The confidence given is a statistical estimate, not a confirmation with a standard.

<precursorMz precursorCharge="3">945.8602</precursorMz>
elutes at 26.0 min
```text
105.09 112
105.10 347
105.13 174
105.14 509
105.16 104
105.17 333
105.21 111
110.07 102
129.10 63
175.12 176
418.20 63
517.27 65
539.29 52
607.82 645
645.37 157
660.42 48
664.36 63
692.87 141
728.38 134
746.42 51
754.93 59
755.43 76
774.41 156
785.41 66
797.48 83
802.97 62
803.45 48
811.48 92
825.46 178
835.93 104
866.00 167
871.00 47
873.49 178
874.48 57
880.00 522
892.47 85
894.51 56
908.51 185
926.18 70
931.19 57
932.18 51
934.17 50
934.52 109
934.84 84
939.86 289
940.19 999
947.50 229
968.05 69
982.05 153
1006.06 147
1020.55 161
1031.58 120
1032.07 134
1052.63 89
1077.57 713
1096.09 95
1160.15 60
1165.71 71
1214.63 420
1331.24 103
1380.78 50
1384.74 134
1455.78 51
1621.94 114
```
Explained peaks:
| m/z | ion |
|---|---|
| 175.12 | y1 +R |
| 418.20 | y3 +NE |
| 517.27 | y4 +V |
| 645.37 | y5 +K |
| 774.41 | y6 +E |
| 873.49 | y7 +V |
| 1020.55 | y8 +F |
| 1077.57 | y9 +G |
| 539.29 | y9(2+) |
| 1214.63 | y10 +H |
| 607.82 | y10(2+) |
| 664.36 | y11(2+) +L |
| 1384.74 | y12 +G |
| 692.87 | y12(2+) |
| 1455.78 | y13 +A |
| 728.38 | y13(2+) |
| 785.41 | y14(2+) +N |
| 835.93 | y15(2+) +T |
| 892.47 | y16(2+) +I |
| 1006.06 | y18(2+) +KV |
| 825.46 | b8 |
| 1052.63 | b10 +KV |
| 1165.71 | b11 +I |
| 1380.78 | b13 +TN |
| 754.93 | b15(2+) +AG |
| 1621.94 | b16 +L |
| 811.48 | b16(2+) |
| 880.00 | b17(2+) +H |
| 908.51 | b18(2+) +G |
| 982.05 | b19(2+) +F |
| 1031.58 | b20(2+) +V |
| 1096.09 | b21(2+) +E |
| 1160.15 | b22(2+) +K |
| 1331.24 | b25(2+) +VNE |
| 746.42 | b15-NH3(2+) |
| 802.97 | b16-NH3(2+) |
| 871.00 | b17-H2O(2+) |
| 939.86 | p-H2O(3+) |
| 940.19 | p-NH3(3+) |
| 110.07 | Imm-H |
| 755.43 | b15(2+) M+1 |
Top candidate: IAALQRGDKVITNAGLHGFVEKVNER
Reliability: 0.99
Theoretical neutral mass: 2834.5515 Da
Mass error: +2.6 ppm
Protein: Sec translocon accessory complex subunit YajC (Amuc_0275, B2UMR1)
Location: 61-86
Protein's organism: Akkermansia muciniphila
Precursor neutral mass: 2834.559 Da
Residues whose order the peaks leave open: I1-D8, K9-V10, N24-E25

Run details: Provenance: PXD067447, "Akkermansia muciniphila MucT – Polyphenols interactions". Sample species: Akkermansia muciniphila ATCC BAA-835. The sample: strain: MucT (ATCC BAA-835); material: cells; medium: basal medium; treatment: vehicle control; time: 12 h. The digesting enzyme was trypsin. MS2 spectra: HCD, acquired on Orbitrap Exploris 480.